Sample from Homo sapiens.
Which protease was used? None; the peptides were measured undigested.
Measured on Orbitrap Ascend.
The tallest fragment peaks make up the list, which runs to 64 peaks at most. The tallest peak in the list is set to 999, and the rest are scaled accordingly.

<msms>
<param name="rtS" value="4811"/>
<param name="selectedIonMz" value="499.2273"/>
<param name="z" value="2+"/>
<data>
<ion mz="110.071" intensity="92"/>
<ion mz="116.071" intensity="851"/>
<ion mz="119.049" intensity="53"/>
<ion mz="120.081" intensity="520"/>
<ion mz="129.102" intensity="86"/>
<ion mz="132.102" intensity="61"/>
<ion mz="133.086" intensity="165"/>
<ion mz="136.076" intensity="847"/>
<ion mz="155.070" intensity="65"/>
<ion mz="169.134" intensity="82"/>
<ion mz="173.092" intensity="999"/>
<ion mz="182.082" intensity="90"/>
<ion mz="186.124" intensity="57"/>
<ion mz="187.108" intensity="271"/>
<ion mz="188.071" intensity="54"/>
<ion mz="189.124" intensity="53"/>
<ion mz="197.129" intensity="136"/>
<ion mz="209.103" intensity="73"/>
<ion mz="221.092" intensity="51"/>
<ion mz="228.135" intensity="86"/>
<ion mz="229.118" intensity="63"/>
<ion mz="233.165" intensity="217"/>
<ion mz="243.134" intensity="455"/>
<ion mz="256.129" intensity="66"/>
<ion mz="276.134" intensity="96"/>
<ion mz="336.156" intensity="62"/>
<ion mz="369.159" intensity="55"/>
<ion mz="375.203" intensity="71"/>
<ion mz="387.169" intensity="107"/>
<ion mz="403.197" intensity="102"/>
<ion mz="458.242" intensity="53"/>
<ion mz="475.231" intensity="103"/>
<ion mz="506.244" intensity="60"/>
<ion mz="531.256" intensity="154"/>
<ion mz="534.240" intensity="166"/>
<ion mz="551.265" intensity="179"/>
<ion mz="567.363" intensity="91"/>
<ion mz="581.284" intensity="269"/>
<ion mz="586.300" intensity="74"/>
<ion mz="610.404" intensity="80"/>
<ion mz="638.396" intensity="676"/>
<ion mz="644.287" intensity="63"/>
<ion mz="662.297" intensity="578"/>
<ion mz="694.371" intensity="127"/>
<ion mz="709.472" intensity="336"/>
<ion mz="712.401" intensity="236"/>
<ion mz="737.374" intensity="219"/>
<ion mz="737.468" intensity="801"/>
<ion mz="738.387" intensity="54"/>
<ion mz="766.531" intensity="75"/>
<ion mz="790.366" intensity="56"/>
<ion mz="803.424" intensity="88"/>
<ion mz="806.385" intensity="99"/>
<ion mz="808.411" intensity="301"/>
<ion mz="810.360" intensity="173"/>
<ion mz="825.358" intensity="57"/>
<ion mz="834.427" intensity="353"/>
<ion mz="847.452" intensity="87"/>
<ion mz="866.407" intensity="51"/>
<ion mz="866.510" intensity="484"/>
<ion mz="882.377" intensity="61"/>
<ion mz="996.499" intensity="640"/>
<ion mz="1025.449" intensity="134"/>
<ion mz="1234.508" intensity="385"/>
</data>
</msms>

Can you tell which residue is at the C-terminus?
Residue: proline (P).

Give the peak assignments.
116.071 (y1), 120.081 (immonium F), 136.076 (immonium Y), 173.092 (y2), 256.129 (int. PSA), 336.156 (y3), 369.159 (b4-H2O), 387.169 (b4), 403.197 (int. PSAF), 506.244 (a5), 531.256 (int. PSAFQ), 534.240 (b5), 644.287 (b6-H2O), 662.297 (b6), 825.358 (b7), 866.407 (y8), 882.377 (b8)

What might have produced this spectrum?
1. MPSAFQYGP (0.99)

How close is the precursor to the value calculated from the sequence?
By calculation the m/z is 499.2260, which means an error of +2.5 ppm.

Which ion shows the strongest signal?
m/z 173.092 is due to y2, that is, the last 2 residues (GP), charge 1+.

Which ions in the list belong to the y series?
y1, y2, y3 and y8.

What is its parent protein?
Ubiquitin-associated protein 2 (UBAP2, Q5T6F2), residues 921 to 929.